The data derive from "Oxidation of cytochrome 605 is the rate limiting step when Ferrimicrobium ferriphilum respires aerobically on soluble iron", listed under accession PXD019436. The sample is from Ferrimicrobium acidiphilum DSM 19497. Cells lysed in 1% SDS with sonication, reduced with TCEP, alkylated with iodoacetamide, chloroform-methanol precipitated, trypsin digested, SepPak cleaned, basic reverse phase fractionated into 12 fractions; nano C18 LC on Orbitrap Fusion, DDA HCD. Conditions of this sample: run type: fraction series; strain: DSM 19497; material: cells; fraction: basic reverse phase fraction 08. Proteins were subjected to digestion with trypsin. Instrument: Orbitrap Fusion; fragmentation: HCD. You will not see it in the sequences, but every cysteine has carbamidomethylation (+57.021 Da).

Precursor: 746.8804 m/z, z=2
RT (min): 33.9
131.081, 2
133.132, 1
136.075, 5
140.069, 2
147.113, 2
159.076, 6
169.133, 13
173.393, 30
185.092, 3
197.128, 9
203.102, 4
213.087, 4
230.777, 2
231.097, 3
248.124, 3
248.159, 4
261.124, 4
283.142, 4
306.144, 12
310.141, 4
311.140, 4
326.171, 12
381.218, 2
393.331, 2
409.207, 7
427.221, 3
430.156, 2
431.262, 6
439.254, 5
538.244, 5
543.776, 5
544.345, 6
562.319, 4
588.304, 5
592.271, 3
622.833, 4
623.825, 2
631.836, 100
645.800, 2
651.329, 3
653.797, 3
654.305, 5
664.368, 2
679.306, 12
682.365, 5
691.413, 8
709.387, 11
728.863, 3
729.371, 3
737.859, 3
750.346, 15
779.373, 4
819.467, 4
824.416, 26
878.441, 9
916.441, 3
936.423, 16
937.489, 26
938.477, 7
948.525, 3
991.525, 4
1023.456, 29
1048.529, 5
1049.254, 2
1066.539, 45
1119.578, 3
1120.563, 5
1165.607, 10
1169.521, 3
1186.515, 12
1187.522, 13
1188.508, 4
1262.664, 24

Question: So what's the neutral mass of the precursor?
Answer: 1491.746 Da. Working: subtract the proton mass 1.00728 from the m/z, then multiply by 2.

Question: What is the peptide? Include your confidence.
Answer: {"ETPVELDFSQVTK": "high, 99%"}

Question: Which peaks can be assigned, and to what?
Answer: y11^2+ (631.836); y9 (1066.539); y8 (937.489); y7 (824.416); y11 (1262.664); int PV-28 (169.133); int PVE (326.171); y6 (709.387); y10 (1165.607); int PV (197.128); b4-18 (409.207); b5-18 (538.244); y9-18 (1048.529); int PVEL (439.254); y12^2+ (682.365); b3-18 (310.141); a2 (203.102); b2-18 (213.087); y2 (248.159); y11-18^2+ (622.833); y5 (562.319); b6-18 (651.329); b2 (231.097); b4 (427.221); y1 (147.113)

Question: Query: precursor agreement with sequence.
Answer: The m/z calculates to 746.8801, so the error is +0.4 ppm.

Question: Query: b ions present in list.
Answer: b2 and b4.